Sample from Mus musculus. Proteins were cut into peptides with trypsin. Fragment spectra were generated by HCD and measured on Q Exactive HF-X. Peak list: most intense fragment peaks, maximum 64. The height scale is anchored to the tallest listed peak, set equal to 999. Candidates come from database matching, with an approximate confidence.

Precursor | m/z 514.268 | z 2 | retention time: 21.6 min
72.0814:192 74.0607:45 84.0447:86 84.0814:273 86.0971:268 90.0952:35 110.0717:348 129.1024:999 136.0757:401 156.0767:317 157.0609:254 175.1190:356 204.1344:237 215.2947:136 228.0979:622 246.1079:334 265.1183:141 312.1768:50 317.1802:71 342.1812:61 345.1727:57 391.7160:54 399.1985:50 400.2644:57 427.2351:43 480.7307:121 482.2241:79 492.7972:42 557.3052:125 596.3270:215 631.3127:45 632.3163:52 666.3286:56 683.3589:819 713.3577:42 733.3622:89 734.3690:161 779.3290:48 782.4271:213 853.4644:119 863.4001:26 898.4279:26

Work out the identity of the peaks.
m/z 683.36: y6
m/z 228.10: b3-H2O
m/z 175.12: y1
m/z 110.07: H immonium
m/z 246.11: b3
m/z 86.10: L/I immonium
m/z 157.06: b2-H2O
m/z 596.33: y5
m/z 782.43: y7
m/z 72.08: V immonium
m/z 853.46: y8
m/z 317.18: a4
m/z 342.18: y6^2+
m/z 345.17: b4
m/z 666.33: y6-NH3
m/z 391.72: y7^2+
m/z 312.18: y2
m/z 427.24: y8^2+

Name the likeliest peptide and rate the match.
SSAVSGNLHR [confident, 99%]

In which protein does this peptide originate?
Plakophilin-2 (Pkp2, Q9CQ73), residues 70 to 79.

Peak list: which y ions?
y1, y2, y5, y6, y7 and y8.

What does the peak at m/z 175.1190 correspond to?
The ion y1 accounts for m/z 175.1190: the last residue (R), charge 1+.

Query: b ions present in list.
b3 and b4.